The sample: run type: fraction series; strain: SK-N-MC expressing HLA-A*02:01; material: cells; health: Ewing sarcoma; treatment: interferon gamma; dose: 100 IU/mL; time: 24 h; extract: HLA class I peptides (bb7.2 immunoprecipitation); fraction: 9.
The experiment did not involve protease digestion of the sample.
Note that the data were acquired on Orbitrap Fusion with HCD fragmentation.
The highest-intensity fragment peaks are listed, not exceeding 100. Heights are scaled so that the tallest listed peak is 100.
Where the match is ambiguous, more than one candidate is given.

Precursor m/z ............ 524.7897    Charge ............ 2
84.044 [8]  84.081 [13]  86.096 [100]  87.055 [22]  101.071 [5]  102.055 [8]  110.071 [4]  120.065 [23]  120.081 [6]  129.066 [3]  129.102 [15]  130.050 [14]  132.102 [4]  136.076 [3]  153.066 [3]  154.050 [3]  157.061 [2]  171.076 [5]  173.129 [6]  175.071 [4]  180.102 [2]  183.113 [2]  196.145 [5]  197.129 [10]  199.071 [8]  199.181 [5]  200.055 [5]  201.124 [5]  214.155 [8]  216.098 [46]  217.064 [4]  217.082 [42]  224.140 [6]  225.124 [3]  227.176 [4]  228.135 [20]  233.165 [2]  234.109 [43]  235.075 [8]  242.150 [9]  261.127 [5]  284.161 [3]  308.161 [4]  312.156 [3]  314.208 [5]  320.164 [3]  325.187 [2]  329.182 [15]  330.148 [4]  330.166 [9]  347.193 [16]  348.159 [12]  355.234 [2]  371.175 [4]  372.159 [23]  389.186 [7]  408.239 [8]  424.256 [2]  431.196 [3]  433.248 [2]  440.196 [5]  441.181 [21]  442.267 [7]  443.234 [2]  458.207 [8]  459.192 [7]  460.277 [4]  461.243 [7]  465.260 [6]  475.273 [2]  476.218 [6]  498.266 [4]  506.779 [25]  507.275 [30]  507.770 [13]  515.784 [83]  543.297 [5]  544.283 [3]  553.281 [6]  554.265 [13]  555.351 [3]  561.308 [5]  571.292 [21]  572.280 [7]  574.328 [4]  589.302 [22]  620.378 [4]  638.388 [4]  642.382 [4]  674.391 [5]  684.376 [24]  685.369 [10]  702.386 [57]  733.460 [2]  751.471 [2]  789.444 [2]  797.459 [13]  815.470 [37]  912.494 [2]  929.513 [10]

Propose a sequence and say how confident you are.
QLM(ox)SLIINT 99%

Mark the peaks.
86.096 imm L/I; 515.784 p-H2O++; 702.386 b6+; 216.098 y2-H2O+; 234.109 y2+; 217.082 y2-NH3+; 815.470 b7+; 684.376 b6-H2O+; 120.065 y1+; 372.159 b3-NH3+; 87.055 imm N; 589.302 b5+; 571.292 b5-H2O+; 228.135 internal IN; 347.193 y3+; 329.182 y3-H2O+; 797.459 b7-H2O+; 348.159 internal LM(ox)S; 929.513 b8+; 330.166 y3-NH3+; 242.150 b2+; 84.044 imm Q-NH3; 235.075 internal M(ox)S; 102.055 y1-H2O+; 458.207 b4-H2O+; 214.155 a2+; 572.280 b5-NH3+; 442.267 y4-H2O+; 459.192 b4-NH3+; 461.243 internal LM(ox)SL; 389.186 b3+; 224.140 b2-H2O+; 476.218 b4+; 173.129 internal SL-CO; 101.071 a1+; 201.124 internal SL; 561.308 a5+; 674.391 a6+; 261.127 internal LM(ox); 199.181 internal LI-CO; 314.208 internal SLI; 371.175 b3-H2O+; 330.148 internal LM(ox)S-H2O; 217.064 internal M(ox)S-H2O; 642.382 y6-H2O+; 227.176 internal LI; 638.388 b6-CH4SO+; 460.277 y4+; 225.124 b2-NH3+; 555.351 y5-H2O+; 751.471 b7-CH4SO+; 183.113 internal SL-H2O; 325.187 b3-CH4SO+; 912.494 b8-NH3+

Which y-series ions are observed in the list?
y1, y2, y3 and y4.

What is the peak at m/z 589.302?
m/z 589.302 represents b5+, namely the first 5 residues (QLMSL), charge 1+.